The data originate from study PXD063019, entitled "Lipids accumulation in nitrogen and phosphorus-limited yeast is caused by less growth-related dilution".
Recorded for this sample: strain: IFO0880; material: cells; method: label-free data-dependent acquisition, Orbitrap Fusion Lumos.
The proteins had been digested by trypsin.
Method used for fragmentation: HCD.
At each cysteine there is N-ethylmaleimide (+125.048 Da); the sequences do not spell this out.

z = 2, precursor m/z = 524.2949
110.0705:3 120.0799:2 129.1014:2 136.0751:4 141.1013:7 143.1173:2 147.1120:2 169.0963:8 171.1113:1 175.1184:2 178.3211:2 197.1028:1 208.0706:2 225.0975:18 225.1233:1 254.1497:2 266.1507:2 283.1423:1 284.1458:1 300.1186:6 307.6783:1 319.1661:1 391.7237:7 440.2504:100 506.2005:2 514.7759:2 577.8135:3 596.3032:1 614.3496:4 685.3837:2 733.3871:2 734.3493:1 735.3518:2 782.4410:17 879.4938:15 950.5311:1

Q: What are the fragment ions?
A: 147.1120 y1 +K | 614.3496 y6 | 307.6783 y6++ | 685.3837 y7 +A | 782.4410 y8 +P | 391.7237 y8++ | 879.4938 y9 +P | 440.2504 y9++ | 950.5311 y10 +A | 169.0963 b2 +PA | 266.1507 b3 +P | 129.1014 y1-H2O | 141.1013 a2

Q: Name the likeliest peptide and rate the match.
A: PAPPAPVVGDK, 99%

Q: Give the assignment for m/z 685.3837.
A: m/z 685.3837 is identified as y7, representing the last 7 residues (APVVGDK), charge 1+.